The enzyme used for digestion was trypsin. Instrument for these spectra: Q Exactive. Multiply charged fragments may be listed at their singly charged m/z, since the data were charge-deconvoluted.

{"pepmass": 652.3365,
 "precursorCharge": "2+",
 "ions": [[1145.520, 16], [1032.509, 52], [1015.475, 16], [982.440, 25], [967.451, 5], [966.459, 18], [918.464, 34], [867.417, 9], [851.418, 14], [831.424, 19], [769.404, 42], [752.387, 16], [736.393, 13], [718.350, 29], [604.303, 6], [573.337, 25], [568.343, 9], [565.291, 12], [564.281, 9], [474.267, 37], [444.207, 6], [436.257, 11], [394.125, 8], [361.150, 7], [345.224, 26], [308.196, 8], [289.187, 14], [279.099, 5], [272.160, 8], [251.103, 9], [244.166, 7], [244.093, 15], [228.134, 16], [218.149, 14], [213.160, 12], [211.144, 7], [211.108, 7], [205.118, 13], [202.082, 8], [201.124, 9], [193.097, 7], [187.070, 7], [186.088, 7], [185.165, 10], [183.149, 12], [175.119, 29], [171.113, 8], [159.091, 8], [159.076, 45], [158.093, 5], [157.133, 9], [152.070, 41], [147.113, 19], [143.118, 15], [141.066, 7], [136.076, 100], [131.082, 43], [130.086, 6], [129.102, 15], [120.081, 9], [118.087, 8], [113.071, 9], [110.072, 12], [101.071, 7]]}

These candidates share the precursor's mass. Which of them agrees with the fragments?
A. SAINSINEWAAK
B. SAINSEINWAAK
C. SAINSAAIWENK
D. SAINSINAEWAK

Option A.

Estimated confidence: near certain, 99%
Ions assigned: y1-H2O = 129.102; y1-NH3 = 130.086; a2 = 131.082; b2-H2O = 141.066; y1 = 147.113; b2 = 159.076; W immonium = 159.091; y2-NH3 = 201.124; y2 = 218.149; a3 = 244.166; b3 = 272.160; y3 = 289.187; int SINE = 444.207; y5 = 604.303; y6 = 718.350; y7 = 831.424; y8 = 918.464; b9 = 1015.475; y9 = 1032.509